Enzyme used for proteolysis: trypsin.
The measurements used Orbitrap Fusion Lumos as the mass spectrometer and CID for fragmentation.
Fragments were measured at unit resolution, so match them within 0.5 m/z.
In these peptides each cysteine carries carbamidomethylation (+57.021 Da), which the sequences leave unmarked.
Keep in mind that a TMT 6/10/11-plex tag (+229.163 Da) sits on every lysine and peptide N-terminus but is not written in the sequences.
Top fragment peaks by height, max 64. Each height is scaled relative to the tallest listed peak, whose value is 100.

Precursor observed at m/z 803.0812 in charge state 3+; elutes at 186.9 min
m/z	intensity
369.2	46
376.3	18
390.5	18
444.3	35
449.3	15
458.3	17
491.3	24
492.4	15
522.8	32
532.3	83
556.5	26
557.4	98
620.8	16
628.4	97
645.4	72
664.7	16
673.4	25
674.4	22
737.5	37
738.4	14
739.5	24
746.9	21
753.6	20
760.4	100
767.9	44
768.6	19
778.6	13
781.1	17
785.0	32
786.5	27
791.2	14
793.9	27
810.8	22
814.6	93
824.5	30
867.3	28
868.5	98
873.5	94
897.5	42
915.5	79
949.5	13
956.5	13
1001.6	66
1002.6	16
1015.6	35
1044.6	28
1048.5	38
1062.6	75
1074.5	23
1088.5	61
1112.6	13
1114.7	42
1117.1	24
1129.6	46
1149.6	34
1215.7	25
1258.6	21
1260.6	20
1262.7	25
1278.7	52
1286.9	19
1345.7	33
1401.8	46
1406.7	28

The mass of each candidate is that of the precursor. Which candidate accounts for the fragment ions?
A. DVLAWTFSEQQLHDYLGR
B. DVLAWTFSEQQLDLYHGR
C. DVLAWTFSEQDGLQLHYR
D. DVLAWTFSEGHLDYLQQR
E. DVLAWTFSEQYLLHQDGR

B, namely DVLAWTFSEQQLDLYHGR.

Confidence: 0.99
Peak labels: y3 = 369.2, b2 = 444.3, b6^2 = 458.3, y4 = 532.3, y9-18^2 = 556.5, b3 = 557.4, b4 = 628.4, y5 = 645.4, y11^2 = 673.4, y12^2 = 746.9, y6 = 760.4, b11^2 = 767.9, a5 = 786.5, b5 = 814.6, b12^2 = 824.5, y7 = 873.5, b6-18 = 897.5, b6 = 915.5, y8 = 1001.6, y8 13C = 1002.6, b7-18 = 1044.6, b7 = 1062.6, b16^2 = 1088.5, y9-17 = 1112.6, b17^2 = 1117.1, y9 = 1129.6, b8 = 1149.6, y10 = 1258.6, b9-18 = 1260.6, b9 = 1278.7, y11 = 1345.7, b10 = 1406.7